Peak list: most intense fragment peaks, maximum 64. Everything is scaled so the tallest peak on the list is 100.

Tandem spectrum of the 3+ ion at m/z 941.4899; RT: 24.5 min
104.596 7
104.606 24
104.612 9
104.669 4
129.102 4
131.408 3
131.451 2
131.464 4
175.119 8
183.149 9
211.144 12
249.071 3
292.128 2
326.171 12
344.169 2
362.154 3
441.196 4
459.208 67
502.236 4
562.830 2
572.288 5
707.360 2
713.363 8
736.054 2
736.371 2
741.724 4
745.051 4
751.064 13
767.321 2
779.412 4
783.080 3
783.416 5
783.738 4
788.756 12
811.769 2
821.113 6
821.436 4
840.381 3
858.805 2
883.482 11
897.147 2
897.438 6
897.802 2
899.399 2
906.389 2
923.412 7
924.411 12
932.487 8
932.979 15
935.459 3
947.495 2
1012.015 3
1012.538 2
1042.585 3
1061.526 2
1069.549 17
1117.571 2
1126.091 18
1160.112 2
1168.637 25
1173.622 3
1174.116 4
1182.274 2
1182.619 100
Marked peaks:
249.071: y2 +DD
362.154: y3 +L
459.208: y4 +P
572.288: y5 +L
562.830: b9++
883.482: b15++
947.495: b16++ +Q
1012.015: b17++ +E
1069.549: b18++ +D
1126.091: b19++ +L
1182.619: b20++ +L
441.196: y4-H2O
1061.526: y18-NH3++
1117.571: b19-NH3++
1173.622: b20-H2O++
1174.116: b20-NH3++
183.149: LP-CO internal
211.144: LP internal
326.171: PLD internal
Candidate: AKLEEIRQRPETKADQEDLLPLDD
Est. probability: 0.90
Modified residues: none
Calculated mass: 2821.4458 Da
Explained intensity: 53%
Bonds covered: 9 of 23
Species: Akkermansia muciniphila
Precursor neutral mass: 2821.448 Da
Residues the ladder does not order: A1-R9, P10-D15

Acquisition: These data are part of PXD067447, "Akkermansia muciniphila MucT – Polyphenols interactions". organism=Akkermansia muciniphila ATCC BAA-835. The sample: strain: MucT (ATCC BAA-835); material: cells; medium: basal medium; treatment: vehicle control; time: 12 h. The peptides come from proteins digested with trypsin. Note that the data were acquired on Orbitrap Exploris 480 with HCD fragmentation.